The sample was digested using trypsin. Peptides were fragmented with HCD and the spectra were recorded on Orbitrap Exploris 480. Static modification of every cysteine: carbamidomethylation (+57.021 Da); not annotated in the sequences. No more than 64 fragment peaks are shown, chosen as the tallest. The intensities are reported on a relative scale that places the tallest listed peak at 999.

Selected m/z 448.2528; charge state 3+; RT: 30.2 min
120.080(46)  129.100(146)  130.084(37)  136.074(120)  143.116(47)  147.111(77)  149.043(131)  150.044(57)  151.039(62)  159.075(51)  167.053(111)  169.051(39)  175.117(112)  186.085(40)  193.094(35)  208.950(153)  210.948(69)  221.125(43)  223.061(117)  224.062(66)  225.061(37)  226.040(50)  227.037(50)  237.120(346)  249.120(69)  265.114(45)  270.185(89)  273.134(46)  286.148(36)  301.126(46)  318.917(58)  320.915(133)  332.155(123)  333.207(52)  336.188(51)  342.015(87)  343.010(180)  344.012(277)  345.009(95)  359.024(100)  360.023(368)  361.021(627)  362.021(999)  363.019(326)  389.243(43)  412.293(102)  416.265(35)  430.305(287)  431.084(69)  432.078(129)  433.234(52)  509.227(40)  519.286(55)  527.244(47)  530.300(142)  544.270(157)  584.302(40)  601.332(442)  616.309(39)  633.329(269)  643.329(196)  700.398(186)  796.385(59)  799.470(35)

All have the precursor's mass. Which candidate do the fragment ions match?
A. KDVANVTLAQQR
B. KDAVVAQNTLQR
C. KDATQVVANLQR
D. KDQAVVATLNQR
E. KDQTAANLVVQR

C - KDATQVVANLQR. Match counts for b and y ions: 1 for A, 2 for B, 8 for C, 2 for D and 4 for E.

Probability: 0.99
Peak annotations: 175.117 -> y1, 416.265 -> y3, 530.300 -> y4, 601.332 -> y5, 700.398 -> y6, 799.470 -> y7, 544.270 -> b5, 643.329 -> b6, 286.148 -> y2-NH3, 584.302 -> y5-NH3, 527.244 -> b5-NH3
Another precursor seems to contribute: TYNWSVK/2 at m/z 449.23, with 147.111 -> y1, 265.114 -> b2, 333.207 -> y3, 519.286 -> y4, 633.329 -> y5, 796.385 -> y6